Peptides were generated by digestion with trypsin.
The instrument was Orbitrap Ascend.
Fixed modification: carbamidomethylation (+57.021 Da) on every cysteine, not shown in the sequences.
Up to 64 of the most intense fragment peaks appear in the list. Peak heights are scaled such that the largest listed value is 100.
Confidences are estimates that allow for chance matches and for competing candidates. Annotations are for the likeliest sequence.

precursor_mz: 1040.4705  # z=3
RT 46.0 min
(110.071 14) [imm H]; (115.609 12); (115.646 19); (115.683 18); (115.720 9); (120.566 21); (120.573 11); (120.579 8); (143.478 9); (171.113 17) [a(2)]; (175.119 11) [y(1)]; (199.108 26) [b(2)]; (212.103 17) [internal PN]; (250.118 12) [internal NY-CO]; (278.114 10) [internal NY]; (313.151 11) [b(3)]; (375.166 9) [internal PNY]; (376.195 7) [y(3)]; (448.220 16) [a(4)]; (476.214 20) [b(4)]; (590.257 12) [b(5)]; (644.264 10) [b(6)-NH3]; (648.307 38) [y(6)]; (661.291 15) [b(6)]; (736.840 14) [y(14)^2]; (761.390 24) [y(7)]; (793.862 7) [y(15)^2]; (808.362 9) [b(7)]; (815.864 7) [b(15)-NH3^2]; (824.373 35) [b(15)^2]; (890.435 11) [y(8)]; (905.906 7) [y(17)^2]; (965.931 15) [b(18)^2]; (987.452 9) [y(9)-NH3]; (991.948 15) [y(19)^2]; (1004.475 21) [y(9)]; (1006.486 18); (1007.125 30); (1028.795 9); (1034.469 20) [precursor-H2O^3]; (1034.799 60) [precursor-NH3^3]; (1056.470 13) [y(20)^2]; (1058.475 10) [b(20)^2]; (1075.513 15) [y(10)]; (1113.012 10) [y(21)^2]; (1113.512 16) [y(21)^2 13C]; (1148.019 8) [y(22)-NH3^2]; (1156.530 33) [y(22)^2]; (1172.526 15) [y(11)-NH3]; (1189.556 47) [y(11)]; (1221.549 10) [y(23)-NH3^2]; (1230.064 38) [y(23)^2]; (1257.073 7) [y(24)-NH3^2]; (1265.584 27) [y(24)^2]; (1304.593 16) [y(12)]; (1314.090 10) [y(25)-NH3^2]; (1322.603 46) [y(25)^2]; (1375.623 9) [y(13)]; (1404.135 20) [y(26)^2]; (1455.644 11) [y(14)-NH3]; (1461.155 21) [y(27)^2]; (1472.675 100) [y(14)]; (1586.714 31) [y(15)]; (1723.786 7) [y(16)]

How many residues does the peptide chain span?
The peptide has 29 residues.

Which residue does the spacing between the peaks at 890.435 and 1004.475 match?
Taking the difference yields 114.040, in agreement with asparagine (N), residue mass 114.043.

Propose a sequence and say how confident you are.
TPNYNAFSLEATSHNPADNANELGSQSNR
Probability correct: 0.99
Other possibilities: none found